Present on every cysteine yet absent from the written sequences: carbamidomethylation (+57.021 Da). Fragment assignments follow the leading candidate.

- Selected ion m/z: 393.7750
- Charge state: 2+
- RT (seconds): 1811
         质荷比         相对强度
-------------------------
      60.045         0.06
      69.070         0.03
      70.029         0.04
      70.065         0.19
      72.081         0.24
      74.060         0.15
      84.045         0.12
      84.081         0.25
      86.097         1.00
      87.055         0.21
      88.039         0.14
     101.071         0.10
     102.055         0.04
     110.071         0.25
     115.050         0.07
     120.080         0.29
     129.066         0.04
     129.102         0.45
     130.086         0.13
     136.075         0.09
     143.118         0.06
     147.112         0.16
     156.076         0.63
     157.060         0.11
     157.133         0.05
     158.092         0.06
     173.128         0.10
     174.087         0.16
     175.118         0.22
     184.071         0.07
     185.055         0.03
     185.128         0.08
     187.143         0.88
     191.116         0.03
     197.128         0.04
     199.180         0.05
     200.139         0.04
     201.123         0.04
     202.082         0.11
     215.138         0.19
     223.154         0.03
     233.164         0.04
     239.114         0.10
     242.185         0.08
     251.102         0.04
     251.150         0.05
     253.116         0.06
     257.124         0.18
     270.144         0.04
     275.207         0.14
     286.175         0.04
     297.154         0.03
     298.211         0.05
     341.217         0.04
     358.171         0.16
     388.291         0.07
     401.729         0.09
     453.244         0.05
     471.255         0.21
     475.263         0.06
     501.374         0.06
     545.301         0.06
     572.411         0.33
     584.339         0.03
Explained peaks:
a1	74.060
Imm-K-NH3	84.081
Imm-L/I	86.097
y1-H2O	129.102
y1-NH3	130.086
y1	147.112
a2	187.143
b2-H2O	197.128
b2	215.138
y2	275.207
b3	286.175
internal LAL	298.211
y3	388.291
y4	501.374
y5	572.411
Proposed peptide: TLALLKK (prob. 0.65); else TIAILKK (prob. 0.30)
These differ only by I and L, which have the same mass.

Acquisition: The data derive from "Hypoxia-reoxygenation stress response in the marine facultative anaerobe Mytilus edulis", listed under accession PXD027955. The specimen is from Mytilus edulis. Experimental condition: material: digestive gland mitochondria; extract: phosphoprotein enrichment; treatment: hypoxia-reoxygenation (10 min anoxia, 15 min reoxygenation). For digestion, trypsin was used. Note that the instrument was Q Exactive.